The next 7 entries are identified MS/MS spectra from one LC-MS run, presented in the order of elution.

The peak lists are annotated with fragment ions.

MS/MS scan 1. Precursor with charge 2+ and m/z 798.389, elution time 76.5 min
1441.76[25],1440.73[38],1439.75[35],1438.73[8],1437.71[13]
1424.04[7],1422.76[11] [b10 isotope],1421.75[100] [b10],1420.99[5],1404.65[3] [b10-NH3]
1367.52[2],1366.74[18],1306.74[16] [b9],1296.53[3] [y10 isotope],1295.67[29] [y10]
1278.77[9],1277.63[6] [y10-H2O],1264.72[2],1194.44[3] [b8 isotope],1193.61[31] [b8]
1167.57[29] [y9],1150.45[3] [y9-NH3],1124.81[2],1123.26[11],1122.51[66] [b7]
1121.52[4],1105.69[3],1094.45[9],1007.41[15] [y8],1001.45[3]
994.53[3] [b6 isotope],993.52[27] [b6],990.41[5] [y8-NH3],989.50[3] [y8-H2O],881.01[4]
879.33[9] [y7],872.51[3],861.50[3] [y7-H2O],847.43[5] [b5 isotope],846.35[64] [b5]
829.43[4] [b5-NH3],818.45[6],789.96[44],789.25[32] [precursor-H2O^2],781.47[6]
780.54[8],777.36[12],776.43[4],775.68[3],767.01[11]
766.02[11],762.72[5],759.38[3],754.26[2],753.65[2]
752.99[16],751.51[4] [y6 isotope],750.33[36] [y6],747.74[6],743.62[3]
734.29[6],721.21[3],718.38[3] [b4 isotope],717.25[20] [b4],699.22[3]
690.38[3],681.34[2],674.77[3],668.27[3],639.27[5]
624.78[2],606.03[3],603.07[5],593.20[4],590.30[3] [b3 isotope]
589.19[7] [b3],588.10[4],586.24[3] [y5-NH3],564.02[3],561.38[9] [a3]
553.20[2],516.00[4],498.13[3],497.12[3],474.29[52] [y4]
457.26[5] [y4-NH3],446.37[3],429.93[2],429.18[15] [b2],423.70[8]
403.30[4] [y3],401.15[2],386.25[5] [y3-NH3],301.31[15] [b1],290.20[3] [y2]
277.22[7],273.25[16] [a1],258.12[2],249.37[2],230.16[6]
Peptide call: (+229.16)-AQC(+57.02)QEFEALDR (prob. 0.99)
Theoretical neutral mass: 1594.7612 Da

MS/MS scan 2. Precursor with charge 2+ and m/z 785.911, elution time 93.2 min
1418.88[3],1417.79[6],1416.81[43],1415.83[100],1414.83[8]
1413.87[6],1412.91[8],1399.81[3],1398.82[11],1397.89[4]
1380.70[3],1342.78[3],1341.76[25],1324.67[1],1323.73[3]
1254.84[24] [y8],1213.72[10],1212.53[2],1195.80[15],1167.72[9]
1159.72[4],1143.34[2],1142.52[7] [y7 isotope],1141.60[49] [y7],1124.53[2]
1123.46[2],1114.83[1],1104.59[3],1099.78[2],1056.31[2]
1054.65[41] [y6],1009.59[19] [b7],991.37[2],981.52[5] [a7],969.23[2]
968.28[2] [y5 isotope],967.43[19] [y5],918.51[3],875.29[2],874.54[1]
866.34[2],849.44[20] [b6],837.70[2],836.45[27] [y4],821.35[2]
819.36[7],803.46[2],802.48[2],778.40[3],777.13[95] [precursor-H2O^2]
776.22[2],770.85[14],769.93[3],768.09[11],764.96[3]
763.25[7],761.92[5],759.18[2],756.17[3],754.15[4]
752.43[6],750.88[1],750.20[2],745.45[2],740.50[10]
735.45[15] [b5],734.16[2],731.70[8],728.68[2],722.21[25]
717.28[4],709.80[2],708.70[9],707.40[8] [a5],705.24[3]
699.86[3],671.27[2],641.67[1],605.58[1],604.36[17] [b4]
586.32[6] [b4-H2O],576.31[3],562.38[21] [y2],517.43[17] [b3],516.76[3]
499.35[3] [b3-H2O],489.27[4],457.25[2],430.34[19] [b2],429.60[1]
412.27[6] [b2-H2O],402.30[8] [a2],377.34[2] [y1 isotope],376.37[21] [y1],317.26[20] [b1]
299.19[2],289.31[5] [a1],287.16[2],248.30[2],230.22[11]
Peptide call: (+229.16)-SLSSMNC(+57.02)WK(+229.16) (prob. 0.99)
Theoretical neutral mass: 1569.8049 Da

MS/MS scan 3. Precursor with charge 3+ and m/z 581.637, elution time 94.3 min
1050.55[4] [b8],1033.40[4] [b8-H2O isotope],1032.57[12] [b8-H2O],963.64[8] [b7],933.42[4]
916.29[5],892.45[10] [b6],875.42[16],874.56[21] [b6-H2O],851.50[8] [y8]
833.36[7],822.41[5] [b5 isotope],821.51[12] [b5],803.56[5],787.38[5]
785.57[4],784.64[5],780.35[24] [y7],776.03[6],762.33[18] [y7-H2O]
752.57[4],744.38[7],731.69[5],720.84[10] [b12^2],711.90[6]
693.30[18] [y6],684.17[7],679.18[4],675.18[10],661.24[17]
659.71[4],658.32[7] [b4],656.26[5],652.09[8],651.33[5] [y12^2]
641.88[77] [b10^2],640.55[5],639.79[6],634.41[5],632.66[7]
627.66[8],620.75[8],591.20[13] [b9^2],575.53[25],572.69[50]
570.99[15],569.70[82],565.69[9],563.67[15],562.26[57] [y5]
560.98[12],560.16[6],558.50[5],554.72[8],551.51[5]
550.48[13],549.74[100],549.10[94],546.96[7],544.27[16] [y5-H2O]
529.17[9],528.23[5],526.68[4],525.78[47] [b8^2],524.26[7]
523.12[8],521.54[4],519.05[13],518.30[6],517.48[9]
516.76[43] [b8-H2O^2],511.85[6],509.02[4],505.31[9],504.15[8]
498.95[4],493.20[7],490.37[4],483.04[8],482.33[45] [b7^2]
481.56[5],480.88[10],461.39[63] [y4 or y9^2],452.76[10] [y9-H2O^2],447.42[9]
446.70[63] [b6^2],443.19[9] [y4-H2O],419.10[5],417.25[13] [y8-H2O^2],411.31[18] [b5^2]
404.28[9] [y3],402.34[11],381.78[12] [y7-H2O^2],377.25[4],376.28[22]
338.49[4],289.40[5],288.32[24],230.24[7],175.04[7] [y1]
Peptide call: (+229.16)-IVESYAASMTGTQR (prob. 0.99)
Theoretical neutral mass: 1741.8872 Da

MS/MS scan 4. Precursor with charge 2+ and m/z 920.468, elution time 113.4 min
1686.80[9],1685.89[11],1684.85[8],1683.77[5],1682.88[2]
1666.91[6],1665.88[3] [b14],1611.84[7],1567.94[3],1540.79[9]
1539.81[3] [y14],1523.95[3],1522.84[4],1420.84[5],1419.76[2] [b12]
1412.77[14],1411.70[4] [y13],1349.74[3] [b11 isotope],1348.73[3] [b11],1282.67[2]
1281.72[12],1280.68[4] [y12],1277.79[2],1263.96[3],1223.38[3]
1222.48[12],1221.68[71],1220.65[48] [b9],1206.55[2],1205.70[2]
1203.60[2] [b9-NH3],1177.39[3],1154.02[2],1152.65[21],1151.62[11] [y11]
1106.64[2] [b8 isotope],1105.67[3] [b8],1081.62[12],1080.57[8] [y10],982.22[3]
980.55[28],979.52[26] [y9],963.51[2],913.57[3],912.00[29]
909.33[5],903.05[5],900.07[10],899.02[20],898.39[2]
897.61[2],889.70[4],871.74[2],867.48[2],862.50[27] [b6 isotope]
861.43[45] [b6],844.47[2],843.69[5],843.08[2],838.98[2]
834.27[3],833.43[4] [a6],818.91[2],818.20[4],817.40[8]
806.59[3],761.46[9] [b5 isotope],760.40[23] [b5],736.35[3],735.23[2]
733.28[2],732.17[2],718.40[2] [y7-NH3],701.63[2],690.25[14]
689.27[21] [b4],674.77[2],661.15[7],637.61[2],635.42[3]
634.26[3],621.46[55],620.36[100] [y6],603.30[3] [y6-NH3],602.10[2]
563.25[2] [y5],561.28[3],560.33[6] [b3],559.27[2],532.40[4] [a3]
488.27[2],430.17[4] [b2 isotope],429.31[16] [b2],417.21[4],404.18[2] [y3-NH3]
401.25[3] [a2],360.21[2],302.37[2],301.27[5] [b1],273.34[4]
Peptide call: (+229.16)-AQMEATPFDGAAFVR (prob. 0.99)
Theoretical neutral mass: 1838.9188 Da

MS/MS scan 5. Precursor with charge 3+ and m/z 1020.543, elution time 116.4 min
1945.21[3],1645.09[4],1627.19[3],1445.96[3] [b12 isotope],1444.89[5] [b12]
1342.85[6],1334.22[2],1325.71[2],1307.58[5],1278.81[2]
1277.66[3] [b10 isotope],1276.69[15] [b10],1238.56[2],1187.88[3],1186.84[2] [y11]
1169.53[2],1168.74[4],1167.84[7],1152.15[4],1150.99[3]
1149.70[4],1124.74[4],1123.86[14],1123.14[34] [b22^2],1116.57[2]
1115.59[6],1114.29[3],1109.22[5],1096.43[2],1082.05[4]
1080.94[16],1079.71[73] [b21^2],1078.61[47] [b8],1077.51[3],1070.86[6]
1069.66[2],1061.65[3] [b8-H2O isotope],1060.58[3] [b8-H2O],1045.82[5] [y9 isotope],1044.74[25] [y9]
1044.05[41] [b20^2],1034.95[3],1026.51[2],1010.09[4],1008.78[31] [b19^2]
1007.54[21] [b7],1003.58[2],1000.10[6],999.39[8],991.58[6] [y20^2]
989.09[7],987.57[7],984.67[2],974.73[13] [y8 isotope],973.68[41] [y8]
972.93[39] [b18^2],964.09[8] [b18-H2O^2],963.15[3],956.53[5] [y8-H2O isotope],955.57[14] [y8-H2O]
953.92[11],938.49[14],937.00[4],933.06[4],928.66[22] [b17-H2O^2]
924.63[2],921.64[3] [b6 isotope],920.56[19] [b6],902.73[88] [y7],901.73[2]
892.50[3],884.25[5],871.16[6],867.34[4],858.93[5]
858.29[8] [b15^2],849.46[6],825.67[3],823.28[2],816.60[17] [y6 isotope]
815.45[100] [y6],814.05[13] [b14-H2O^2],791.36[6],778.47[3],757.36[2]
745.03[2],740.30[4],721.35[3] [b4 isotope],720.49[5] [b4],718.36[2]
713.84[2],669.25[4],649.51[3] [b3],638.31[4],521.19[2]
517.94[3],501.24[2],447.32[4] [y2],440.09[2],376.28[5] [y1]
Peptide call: (+229.16)-QYQAAESAPTPASIASAAAAASPEAAAK(+229.16) (prob. 0.99)
Theoretical neutral mass: 3058.5977 Da

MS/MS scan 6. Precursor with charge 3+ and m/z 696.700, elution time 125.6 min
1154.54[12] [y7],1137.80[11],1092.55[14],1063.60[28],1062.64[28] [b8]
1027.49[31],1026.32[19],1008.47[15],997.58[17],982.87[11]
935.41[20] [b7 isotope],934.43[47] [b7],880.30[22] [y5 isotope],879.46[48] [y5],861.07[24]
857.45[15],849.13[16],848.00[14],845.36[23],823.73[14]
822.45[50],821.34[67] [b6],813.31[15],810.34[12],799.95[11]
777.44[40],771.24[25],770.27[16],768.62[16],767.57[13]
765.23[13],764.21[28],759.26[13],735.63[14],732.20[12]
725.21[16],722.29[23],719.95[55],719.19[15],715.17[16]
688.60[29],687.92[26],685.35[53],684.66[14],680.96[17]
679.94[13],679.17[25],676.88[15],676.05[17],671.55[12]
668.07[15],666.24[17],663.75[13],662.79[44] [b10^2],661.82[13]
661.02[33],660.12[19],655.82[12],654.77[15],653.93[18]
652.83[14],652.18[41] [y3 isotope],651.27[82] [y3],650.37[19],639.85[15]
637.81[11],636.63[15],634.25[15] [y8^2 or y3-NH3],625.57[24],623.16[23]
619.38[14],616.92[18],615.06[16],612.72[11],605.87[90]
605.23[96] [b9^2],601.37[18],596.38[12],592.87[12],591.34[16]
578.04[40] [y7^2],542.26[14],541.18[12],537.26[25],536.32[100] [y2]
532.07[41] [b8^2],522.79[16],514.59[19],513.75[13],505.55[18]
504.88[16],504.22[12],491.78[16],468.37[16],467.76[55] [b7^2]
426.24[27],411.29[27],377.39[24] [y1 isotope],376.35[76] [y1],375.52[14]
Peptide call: (+229.16)-FSTQGALQFDLDC(+57.02)K(+229.16) (prob. 0.99)
Theoretical neutral mass: 2087.0763 Da

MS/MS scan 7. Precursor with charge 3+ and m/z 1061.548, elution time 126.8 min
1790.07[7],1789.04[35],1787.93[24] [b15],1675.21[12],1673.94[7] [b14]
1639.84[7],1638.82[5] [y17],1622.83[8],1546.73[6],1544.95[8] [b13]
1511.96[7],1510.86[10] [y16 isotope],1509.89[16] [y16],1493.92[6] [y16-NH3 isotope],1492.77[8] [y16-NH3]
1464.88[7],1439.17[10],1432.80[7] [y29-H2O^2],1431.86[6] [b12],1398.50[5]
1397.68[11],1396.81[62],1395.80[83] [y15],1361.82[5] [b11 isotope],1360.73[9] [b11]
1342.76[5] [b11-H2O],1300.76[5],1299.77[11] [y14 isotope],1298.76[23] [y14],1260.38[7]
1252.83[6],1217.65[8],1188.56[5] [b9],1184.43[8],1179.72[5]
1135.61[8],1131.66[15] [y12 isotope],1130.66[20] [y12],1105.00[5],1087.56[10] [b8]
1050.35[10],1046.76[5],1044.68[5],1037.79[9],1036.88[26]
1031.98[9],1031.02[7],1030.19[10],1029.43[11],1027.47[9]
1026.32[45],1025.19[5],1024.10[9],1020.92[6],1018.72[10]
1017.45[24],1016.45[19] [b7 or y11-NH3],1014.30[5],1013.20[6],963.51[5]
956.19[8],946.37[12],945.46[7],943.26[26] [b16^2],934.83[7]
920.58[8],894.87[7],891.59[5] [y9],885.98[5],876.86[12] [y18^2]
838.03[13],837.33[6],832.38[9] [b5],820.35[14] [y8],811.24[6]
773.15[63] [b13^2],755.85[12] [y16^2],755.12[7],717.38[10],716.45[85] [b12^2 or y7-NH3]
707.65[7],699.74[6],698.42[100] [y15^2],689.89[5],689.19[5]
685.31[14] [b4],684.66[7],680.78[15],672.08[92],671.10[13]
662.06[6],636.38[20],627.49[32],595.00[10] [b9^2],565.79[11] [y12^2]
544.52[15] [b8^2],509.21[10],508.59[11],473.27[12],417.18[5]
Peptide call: (+229.16)-AQQQFLAATTAAIENPPAPAAASAAAEESR (prob. 0.99)
Theoretical neutral mass: 3181.6207 Da

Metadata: Sampled organism(s): Paratrimastix pyriformis. Sample details: material: cells; tmt channels: differential centrifugation subcellular fractions (LOPIT). Digestion protease: trypsin. Acquisition details: instrument Orbitrap Fusion, fragmentation CID. Fragments were measured at unit resolution, so match them within 0.5 m/z.